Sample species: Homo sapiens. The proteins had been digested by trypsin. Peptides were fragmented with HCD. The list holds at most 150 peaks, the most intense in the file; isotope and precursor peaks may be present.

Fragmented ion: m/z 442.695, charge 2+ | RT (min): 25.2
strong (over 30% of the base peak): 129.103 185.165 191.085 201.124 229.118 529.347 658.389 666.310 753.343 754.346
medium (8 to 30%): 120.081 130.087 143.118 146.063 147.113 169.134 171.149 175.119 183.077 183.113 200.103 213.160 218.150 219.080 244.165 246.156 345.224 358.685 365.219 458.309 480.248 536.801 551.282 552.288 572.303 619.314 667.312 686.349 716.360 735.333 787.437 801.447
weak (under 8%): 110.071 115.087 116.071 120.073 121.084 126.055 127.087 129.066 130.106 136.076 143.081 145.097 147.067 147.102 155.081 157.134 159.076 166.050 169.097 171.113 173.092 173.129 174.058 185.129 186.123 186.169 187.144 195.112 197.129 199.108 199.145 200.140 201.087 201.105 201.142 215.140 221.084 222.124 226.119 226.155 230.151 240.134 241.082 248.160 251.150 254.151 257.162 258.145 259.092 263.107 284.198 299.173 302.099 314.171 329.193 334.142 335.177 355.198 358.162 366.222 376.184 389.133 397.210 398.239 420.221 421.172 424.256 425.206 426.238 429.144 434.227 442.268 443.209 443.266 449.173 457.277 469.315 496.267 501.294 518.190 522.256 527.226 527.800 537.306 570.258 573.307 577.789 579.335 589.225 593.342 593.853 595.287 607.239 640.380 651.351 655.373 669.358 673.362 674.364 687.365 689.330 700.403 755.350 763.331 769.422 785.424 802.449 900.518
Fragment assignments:
147.113 → y1
218.150 → y2
365.219 → y3
480.248 → y4
551.282 → y5
666.310 → y6
753.343 → y7
219.080 → b2
129.103 → y1-H2O
130.087 → y1-NH3
200.140 → y2-H2O
201.124 → y2-NH3
735.333 → y7-H2O
191.085 → a2
302.099 → int(N[+0.9840]AD)
334.142 → int(ADF)
389.133 → int(SN[+0.9840]AD)
120.081 → immonium F
121.084 → immonium F M+1
130.106 → y1-H2O M+1
366.222 → y3 M+1
552.288 → y5 M+1
667.312 → y6 M+1
754.346 → y7 M+1
755.350 → y7 M+2
Putative peptide: MSN[+0.9840]ADFAK - 99%
Modified residues: deamidation on N3 | Calculated monoisotopic mass: 883.3746 Da | Explained intensity: 41% | Cleavages seen: 7 of 7 | Order taken from the database: none